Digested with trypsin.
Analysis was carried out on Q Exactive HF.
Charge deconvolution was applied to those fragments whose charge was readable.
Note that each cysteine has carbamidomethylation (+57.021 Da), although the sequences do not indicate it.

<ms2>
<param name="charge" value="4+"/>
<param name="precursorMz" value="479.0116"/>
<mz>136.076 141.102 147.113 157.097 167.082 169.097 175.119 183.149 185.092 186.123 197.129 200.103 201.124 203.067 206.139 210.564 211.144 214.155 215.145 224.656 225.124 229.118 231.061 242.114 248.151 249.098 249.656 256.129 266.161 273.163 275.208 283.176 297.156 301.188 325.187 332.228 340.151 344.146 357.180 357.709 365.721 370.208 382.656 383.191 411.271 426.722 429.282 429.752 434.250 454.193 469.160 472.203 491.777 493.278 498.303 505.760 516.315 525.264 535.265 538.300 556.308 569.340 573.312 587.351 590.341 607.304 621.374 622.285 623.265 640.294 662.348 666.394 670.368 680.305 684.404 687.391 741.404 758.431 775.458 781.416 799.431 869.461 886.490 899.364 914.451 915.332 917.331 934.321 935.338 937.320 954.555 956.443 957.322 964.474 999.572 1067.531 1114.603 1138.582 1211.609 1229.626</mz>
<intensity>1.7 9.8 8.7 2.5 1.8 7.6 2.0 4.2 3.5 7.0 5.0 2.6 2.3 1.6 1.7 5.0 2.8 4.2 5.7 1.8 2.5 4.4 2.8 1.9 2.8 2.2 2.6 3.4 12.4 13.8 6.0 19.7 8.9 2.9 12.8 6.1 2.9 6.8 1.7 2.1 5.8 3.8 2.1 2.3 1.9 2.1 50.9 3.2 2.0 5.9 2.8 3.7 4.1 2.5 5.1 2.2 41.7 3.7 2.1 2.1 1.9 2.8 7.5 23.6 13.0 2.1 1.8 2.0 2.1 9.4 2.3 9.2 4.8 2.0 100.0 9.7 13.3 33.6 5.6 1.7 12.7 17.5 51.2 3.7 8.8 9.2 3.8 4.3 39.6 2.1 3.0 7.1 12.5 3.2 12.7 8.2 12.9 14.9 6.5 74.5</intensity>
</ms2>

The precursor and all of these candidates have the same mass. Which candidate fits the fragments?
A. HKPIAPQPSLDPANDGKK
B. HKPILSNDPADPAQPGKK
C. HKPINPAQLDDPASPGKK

C - HKPINPAQLDDPASPGKK. The matched b and y ions number 4 for A, 7 for B and 19 for C.

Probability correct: 99%
Fragment matches:
147.11  y1
275.21  y2
332.23  y3
429.28  y4
215.15  y4^2
516.32  y5
587.35  y6
684.40  y7
799.43  y8
914.45  y9
662.35  y13^2
266.16  b2
590.34  b5
687.39  b6
758.43  b7
886.49  b8
999.57  b9
1114.60  b10
1229.63  b11
411.27  y4-H2O
498.30  y5-H2O
249.66  y5-H2O^2
569.34  y6-H2O
666.39  y7-H2O
781.42  y8-H2O
505.76  y10-NH3^2
1138.58  y11-NH3
248.15  b2-H2O
573.31  b5-NH3
670.37  b6-NH3
741.40  b7-NH3
869.46  b8-NH3
491.78  b9-NH3^2
1211.61  b11-H2O
141.10  internal PA-CO
157.10  internal SP-CO
167.08  internal SP-H2O
169.10  internal PA
183.15  internal PI-CO
185.09  internal SP
186.12  internal GK
200.10  internal AQ
201.12  internal LD-CO
203.07  internal DD-CO
211.14  internal PI
229.12  internal LD
231.06  internal DD
242.11  internal SPG
256.13  internal PAS
283.18  internal PGK
297.16  internal PAQ
325.19  internal PIN
344.15  internal LDD
370.21  internal SPGK
472.20  internal QLDD
493.28  internal PINPA
525.26  internal PAQLD
538.30  internal PASPGK
640.29  internal PAQLDD